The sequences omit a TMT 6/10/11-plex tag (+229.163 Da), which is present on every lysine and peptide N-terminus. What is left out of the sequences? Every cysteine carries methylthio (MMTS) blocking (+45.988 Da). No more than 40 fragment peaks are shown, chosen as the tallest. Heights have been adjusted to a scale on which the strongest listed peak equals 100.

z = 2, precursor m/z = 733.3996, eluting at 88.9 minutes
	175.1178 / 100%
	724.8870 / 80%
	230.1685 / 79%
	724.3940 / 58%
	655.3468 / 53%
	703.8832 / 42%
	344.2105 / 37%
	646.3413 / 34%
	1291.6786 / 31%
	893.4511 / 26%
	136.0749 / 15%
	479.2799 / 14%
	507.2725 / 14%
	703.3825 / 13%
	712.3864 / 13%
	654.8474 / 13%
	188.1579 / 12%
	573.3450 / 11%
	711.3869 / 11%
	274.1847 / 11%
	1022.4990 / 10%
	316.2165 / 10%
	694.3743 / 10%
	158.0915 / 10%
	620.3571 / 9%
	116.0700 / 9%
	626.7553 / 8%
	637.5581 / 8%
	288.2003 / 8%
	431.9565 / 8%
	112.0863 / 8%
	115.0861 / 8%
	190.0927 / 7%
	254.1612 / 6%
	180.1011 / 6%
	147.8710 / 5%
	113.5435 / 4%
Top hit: NYITGDELRR (99%)
Monoisotopic mass: 1464.7888 Da | Precursor error: -2.8 ppm | Explained intensity: 68% | Bonds covered: 6 of 9 | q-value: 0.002 | Protein: Alpha-actinin-1 (Actn1, Q9Z1P2) | Protein positions: 841-850 | Organism: Rattus norvegicus | Neutral mass: 1464.785 Da
Assigned peaks: 112.0863 -> R-NH3 immonium, 136.0749 -> Y immonium, 158.0915 -> y1-NH3, 175.1178 -> y1, 230.1685 -> cleaved tag, 316.2165 -> a1, 344.2105 -> b1, 479.2799 -> a2, 507.2725 -> b2, 573.3450 -> y4, 620.3571 -> b3, 646.3413 -> b9++, 724.3940 -> parent-H2O++, 724.8870 -> parent-NH3++, 893.4511 -> b6, 1022.4990 -> b7, 1291.6786 -> b9

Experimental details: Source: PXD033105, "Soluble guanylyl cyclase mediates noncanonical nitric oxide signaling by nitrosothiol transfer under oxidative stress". The study's record names Mus musculus and Rattus norvegicus. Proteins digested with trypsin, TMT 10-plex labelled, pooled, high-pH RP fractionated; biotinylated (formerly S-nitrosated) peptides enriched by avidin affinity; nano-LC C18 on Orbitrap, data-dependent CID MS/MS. Enzyme used for proteolysis: trypsin. Acquired on Q Exactive HF.